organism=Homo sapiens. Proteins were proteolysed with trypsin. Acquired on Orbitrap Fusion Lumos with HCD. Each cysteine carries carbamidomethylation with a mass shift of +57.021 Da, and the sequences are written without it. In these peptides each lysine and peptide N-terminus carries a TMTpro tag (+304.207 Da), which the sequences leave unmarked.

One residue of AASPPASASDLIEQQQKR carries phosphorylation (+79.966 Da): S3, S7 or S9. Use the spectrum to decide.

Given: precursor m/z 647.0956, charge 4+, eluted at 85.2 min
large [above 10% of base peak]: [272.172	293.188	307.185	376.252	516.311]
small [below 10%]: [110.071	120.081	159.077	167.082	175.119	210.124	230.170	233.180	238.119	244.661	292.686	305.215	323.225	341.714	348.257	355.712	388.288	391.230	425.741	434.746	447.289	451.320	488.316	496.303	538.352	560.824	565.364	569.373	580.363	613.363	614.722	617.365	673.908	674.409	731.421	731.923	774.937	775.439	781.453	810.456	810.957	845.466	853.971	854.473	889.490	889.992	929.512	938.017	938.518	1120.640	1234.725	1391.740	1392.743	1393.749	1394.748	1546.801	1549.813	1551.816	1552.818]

The modification sits at S3, so the peptide is AAS[Phospho]PPASASDLIEQQQKR. The site that agrees with y12 2+ at 853.971, y13 2+ at 889.490 and y14 2+ at 938.017 is S3 and not S7. On the basis of y10 2+ at 774.937, y11 2+ at 810.456 and y12 2+ at 853.971, the site that fits is S3, not S9.

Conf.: very high
Labelled peaks:
| m/z | ion |
|---|---|
| 175.119 | y1 |
| 305.215 | intact tag |
| 348.257 | a1 |
| 376.252 | b1 |
| 447.289 | b2 |
| 496.303 | y5 2+ |
| 516.311 | b3-H3PO4 |
| 560.824 | y6 2+ |
| 613.363 | b4-H3PO4 |
| 617.365 | y7 2+ |
| 673.908 | y8 2+ |
| 674.409 | y8 2+ M+1 |
| 731.421 | y9 2+ |
| 731.923 | y9 2+ M+1 |
| 774.937 | y10 2+ |
| 775.439 | y10 2+ M+1 |
| 781.453 | b6-H3PO4 |
| 810.456 | y11 2+ |
| 810.957 | y11 2+ M+1 |
| 845.466 | y12-NH3 2+ |
| 853.971 | y12 2+ |
| 889.490 | y13 2+ |
| 929.512 | y14-NH3 2+ |
| 938.017 | y14 2+ |
| 1120.640 | y6 |